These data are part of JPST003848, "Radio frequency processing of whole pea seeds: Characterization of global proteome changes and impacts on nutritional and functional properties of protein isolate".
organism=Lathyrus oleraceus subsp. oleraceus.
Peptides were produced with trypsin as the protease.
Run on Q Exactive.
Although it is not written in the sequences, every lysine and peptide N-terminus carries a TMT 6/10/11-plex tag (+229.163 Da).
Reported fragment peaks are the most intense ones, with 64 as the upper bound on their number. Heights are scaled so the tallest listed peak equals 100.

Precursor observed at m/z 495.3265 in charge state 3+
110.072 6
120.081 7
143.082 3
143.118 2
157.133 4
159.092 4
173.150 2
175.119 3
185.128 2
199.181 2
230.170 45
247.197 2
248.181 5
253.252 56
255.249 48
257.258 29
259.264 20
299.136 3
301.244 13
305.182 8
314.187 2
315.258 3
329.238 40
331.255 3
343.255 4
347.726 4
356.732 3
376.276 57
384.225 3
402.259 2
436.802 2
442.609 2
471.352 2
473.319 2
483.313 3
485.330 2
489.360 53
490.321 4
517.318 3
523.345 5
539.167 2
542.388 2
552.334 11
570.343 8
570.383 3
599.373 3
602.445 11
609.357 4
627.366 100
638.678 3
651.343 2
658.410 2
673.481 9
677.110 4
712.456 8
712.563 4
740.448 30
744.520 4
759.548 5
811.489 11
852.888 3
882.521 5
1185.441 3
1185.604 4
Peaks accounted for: 376.276 -> y1; 489.360 -> y2; 602.445 -> y3; 673.481 -> y4; 744.520 -> y5; 329.238 -> b1; 483.313 -> b3; 570.343 -> b4; 627.366 -> b5; 740.448 -> b6; 811.489 -> b7; 882.521 -> b8; 471.352 -> y2-18; 552.334 -> b4-18; 609.357 -> b5-18; 301.244 -> a1; 599.373 -> a5; 712.456 -> a6; 143.082 -> internal AA; 157.133 -> internal IA-28; 185.128 -> internal IA; 299.136 -> internal PGSG; 230.170 -> whole tag
Top candidate: VPGSGIAALLK
Posterior probability: 0.99
PTMs: only the fixed ones; Monoisotopic mass: 1482.9539 Da; Error: +2.5 ppm; Share of listed intensity explained: 61%; Cleavages seen: 9 of 10; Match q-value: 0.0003; Order not fixed by the main ion series: P2-G3